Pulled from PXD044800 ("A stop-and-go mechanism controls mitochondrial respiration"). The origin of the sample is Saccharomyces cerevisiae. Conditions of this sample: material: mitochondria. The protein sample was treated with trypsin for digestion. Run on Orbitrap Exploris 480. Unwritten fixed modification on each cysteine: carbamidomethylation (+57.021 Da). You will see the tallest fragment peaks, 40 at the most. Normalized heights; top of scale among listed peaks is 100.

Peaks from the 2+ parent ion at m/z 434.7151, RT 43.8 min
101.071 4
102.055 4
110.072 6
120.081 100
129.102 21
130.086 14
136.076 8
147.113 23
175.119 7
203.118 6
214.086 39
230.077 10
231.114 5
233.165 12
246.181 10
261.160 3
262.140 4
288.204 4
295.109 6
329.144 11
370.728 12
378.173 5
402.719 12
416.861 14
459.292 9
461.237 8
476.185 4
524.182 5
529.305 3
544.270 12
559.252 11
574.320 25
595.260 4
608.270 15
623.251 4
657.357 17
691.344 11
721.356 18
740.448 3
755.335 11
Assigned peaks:
mz,ion
120.08,imm F
147.11,y_1
129.10,y_1-H2O
608.27,y_5
130.09,y_1-NH3
402.72,precursor-CH4SO^2+
233.17,a_2
544.27,y_5-CH4SO
755.34,y_6
691.34,y_6-CH4SO
461.24,y_4
378.17,y_6^2+
101.07,imm Q
262.14,y_2
261.16,b_2
Best match: LFM(+15.99)AQDK - 99%
Modified residues: oxidation on M3
Calculated mass: 867.4160 Da
Precursor error: -0.5 ppm
Explained intensity: 51%
Cleavages seen: 5 of 6
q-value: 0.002
Protein: Ubiquinone biosynthesis protein COQ9, mitochondrial (COQ9, Q05779)
Protein positions: 204-210
Measured neutral mass: 867.416 Da
Order not shown by the fragments: A4-Q5